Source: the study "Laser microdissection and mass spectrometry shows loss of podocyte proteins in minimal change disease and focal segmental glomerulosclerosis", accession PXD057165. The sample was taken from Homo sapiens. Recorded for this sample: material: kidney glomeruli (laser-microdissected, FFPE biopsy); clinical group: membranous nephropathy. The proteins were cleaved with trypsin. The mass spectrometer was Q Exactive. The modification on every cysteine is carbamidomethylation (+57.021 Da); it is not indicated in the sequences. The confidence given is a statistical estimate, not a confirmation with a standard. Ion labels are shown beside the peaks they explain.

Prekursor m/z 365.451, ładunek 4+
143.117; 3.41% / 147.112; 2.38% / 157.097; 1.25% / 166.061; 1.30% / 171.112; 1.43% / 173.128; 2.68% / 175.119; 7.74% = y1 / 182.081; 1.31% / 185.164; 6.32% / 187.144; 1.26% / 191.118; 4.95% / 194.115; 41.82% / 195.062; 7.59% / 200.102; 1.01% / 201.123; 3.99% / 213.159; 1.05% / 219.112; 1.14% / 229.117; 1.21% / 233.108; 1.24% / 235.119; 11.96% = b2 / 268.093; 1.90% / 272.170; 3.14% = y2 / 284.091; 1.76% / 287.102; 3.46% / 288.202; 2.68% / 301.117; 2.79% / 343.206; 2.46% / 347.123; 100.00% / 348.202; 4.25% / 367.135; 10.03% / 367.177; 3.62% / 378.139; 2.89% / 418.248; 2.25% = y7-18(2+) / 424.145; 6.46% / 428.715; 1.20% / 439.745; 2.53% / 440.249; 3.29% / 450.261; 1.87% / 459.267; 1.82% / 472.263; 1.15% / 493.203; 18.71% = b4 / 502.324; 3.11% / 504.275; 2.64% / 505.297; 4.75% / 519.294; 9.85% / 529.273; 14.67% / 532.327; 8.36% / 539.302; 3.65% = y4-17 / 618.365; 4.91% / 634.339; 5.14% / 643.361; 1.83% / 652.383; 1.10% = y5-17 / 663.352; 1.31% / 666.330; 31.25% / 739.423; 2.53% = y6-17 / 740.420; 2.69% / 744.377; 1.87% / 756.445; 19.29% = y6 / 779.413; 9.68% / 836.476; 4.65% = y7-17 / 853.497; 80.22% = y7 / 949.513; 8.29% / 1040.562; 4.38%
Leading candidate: PHEELPSLQRPR
How sure: high, 99%
Other contenders: none found
Modified residues: none; Elemental formula: C63H103N21O19; Calculated monoisotopic mass: 1457.7739 Da; Intensity explained: 30%; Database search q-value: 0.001; From protein: Ras GTPase-activating-like protein IQGAP2 (IQGAP2, Q13576); Location: 2-13; Taxon: Homo sapiens; Precursor neutral mass: 1457.775 Da; Residues the ladder does not order: P1-H2, S7-R10